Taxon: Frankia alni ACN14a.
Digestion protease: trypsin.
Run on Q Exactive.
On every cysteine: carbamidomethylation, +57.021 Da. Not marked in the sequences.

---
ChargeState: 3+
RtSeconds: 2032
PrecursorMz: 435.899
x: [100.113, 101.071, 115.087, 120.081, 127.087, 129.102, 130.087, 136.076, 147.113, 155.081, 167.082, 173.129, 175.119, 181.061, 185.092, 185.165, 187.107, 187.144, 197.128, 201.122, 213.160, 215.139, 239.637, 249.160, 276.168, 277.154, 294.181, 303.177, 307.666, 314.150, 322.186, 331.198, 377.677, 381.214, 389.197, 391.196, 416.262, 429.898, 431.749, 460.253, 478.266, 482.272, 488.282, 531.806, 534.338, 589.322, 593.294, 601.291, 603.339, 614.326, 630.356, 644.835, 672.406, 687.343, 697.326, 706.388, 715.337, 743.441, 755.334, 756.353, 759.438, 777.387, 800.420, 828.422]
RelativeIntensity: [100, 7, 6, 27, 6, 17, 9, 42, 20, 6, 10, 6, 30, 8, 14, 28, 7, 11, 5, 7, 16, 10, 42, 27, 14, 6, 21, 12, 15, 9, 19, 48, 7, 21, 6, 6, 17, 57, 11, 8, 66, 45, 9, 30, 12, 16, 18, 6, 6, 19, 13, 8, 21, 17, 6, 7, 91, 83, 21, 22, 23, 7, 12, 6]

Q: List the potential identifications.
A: TIRDDGGIPSFK (prob. 0.99)

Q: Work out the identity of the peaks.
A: imm. F at 120.08, y1-H2O at 129.10, y1-NH3 at 130.09, y1 at 147.11, a2 at 187.14, b2-H2O at 197.13, b2 at 215.14, y4++ at 239.64, y2-H2O at 276.17, y2-NH3 at 277.15, y2 at 294.18, y3 at 381.21, parent-H2O+++ at 429.90, y4-H2O at 460.25, y4 at 478.27, b5 at 601.29, y6-H2O at 630.36, a7 at 687.34, b7-H2O at 697.33, b7 at 715.34, a8 at 800.42, b8 at 828.42

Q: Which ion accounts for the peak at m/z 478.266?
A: The peak at m/z 478.266 comes from y4, that is, the last 4 residues (PSFK), charge 1+.

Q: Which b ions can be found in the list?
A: b2, b5, b7 and b8.

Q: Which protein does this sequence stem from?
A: Methionine aminopeptidase (map, Q0RRP9), residues 52 to 63.

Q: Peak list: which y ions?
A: y1, y2, y3 and y4.